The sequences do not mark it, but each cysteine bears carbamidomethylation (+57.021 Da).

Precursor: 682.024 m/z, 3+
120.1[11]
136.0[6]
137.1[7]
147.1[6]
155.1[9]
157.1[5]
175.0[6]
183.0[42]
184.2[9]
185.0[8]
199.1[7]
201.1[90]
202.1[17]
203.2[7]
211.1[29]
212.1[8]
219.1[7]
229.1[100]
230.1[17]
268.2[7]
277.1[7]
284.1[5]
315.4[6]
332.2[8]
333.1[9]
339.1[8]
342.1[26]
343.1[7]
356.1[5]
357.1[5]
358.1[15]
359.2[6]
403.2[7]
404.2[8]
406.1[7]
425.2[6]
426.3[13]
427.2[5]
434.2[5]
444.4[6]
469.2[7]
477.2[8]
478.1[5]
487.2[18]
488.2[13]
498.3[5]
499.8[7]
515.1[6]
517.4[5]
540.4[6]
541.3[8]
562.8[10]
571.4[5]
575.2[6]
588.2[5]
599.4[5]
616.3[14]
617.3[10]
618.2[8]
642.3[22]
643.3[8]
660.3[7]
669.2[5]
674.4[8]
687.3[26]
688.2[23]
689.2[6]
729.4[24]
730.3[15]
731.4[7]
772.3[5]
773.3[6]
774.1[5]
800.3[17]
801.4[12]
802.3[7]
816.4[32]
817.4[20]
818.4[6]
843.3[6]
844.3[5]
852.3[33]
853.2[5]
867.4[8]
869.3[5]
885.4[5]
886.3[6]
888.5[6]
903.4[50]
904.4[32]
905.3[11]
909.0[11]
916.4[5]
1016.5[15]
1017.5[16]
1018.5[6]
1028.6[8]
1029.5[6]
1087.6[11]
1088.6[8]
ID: DLIPIFEEALSSSTDSALK(+8)
Estimated probability: 99%
PTMs: a heavy SILAC label on K19
Molecular formula: C84[13C]6H146N18[15N]2O33
Calculated mass: 2043.0503 Da
Intensity explained: 48%
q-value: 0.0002
Source protein: eIF-2-alpha kinase activator GCN1 (GCN1, P33892)
Residues: 1247-1265
Measured neutral mass: 2043.050 Da
Order taken from the database: D1-L2, P4-E8
Peak labels: y1 = 155.1, y2 = 268.2, y3 = 339.1, y4 = 426.3, y5 = 541.3, y6 = 642.3, y7 = 729.4, y8 = 816.4, y9 = 903.4, y10 = 1016.5, y11 = 1087.6, y16²⁺ = 852.3, b2 = 229.1, b3 = 342.1, b9 = 1028.6, y1-H2O = 137.1, b2-H2O = 211.1, a2 = 201.1, F immonium = 120.1, y6+i = 643.3, y7+i = 730.3, y8+i = 817.4, y9+i = 904.4, b9+i = 1029.5, y11+i = 1088.6

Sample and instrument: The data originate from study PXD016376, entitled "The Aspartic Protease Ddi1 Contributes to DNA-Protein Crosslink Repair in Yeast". The biological source of the sample is Saccharomyces cerevisiae. Conditions of this sample: material: chromatin fraction. Protein digestion was performed with trypsin. Fragmentation by HCD; spectra measured on Orbitrap Fusion. Fragment tolerance: 0.5 m/z.